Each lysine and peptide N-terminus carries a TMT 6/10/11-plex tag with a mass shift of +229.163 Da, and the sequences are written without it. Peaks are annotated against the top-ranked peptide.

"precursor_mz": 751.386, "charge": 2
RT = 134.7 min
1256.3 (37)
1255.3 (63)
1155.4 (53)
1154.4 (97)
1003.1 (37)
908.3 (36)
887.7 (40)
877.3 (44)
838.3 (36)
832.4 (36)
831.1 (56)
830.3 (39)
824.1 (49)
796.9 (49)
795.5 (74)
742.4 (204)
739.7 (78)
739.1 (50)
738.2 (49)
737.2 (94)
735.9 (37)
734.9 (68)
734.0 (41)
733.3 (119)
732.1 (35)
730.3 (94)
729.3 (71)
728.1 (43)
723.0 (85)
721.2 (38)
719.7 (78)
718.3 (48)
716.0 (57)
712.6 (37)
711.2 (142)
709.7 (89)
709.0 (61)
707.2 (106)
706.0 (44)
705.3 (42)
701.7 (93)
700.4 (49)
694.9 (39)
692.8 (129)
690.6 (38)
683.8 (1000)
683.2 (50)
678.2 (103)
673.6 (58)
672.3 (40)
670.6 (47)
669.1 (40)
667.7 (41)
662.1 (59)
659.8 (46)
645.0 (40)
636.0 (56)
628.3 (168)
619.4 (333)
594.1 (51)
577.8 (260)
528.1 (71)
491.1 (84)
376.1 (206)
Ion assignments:
594.1,y5+
723.0,y6+ +E
824.1,y7+ +T
678.2,b4+
908.3,b6+ +TE
1154.4,b8+ +M(+15.99)V
1255.3,b9+ +T
742.4,precursor-H2O++
1155.4,b8+ 13C
1256.3,b9+ 13C
Proposed sequence: TFTVTEM(+15.99)VTEV (0.75); alternatively other (0.25)

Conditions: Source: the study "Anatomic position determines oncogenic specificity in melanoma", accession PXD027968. The sample comes from Homo sapiens. Recorded for this sample: strain: WM3918; material: melanoma cells; genotype: CRKL overexpression; extract: anti-V5 immunoprecipitation; multiplexed groups: V5-tagged CRKL bait (6 replicates) and untagged CRKL control (5 replicates). Protease: trypsin. Spectra from Orbitrap Fusion Lumos, fragmentation method CID. Fragment tolerance: 0.5 m/z.